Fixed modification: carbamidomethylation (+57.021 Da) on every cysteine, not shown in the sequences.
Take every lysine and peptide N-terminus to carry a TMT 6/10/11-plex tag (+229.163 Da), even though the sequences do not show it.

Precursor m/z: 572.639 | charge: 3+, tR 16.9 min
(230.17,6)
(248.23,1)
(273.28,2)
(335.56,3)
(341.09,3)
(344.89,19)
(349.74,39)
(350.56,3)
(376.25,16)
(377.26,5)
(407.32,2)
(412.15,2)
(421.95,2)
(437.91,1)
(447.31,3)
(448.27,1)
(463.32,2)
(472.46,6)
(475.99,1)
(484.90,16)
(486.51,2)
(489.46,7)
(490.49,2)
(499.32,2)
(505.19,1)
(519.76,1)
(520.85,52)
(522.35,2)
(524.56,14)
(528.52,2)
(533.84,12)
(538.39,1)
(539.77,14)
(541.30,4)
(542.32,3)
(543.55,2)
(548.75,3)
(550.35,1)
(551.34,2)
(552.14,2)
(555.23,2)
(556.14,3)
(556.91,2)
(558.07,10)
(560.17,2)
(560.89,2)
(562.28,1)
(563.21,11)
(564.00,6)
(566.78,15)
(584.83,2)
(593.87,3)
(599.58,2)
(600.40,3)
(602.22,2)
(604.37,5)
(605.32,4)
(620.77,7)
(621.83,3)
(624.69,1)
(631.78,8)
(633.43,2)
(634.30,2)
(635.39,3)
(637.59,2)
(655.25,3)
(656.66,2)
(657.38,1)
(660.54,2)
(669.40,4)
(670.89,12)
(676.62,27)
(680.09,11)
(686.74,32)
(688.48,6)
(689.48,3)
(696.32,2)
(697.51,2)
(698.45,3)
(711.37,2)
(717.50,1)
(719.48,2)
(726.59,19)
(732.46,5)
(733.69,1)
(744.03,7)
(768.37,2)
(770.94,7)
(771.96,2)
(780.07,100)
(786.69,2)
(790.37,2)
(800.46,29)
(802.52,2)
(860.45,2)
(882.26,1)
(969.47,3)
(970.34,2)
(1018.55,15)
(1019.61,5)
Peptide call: no peptide assigned
Observed mass: 1714.895 Da

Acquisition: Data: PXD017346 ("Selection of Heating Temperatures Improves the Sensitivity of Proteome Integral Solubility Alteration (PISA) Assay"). Sample from Homo sapiens. Sample conditions: material: cell line lysate. Proteolysis was carried out with trypsin. The peptide ions were fragmented by CID; the mass spectrometer was Orbitrap Fusion. MS2 resolution: low (0.5 m/z tolerance).